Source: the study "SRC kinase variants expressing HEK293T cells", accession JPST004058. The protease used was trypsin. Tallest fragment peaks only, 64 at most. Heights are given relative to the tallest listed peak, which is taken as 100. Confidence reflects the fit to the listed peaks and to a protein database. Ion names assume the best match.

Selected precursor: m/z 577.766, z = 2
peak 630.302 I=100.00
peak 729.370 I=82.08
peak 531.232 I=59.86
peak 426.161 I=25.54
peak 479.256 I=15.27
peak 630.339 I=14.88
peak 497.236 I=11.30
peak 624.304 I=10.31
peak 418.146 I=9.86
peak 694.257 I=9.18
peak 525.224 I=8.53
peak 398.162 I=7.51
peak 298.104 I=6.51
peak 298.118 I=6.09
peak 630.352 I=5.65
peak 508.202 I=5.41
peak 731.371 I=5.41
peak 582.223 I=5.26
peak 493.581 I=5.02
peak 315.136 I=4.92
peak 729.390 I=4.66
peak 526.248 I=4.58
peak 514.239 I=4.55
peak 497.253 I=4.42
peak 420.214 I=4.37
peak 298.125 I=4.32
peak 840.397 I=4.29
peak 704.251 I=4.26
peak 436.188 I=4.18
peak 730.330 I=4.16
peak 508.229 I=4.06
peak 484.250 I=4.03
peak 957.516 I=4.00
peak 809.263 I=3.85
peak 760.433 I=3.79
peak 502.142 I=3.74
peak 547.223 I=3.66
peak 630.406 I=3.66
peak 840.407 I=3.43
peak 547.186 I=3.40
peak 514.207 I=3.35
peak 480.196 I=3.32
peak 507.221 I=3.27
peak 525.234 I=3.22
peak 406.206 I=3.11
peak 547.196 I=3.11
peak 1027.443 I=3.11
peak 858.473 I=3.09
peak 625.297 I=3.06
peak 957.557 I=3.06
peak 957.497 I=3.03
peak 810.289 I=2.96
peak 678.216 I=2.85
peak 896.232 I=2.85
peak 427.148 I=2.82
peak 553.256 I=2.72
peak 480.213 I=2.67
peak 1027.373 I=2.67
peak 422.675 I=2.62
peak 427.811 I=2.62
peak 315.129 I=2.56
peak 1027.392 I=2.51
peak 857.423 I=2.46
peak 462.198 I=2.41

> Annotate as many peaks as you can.
y(2)+ 418.146; y(3)+ 531.232; y(4)+ 630.302; y(5)+ 729.370; y(6)+ 857.423; b(3)+ 298.104; b(4)+ 426.161; b(5)+ 525.234; b(6)+ 624.304; y(3)-NH3+ 514.207; y(6)-NH3+ 840.397; b(5)-H2O+ 507.221; b(5)-NH3+ 508.202; a(5)+ 497.236; int. DAQ 315.129

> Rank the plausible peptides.
[Gln->pyro-Glu]-QDAQVVLY[Phospho]R (prob. 99%)

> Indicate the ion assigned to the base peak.
The signal at m/z 630.302 is annotated y(4)+: the last 4 residues (VLYR), charge 1+.

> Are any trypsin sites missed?
No missed sites.

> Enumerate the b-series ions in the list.
b3, b4, b5 and b6.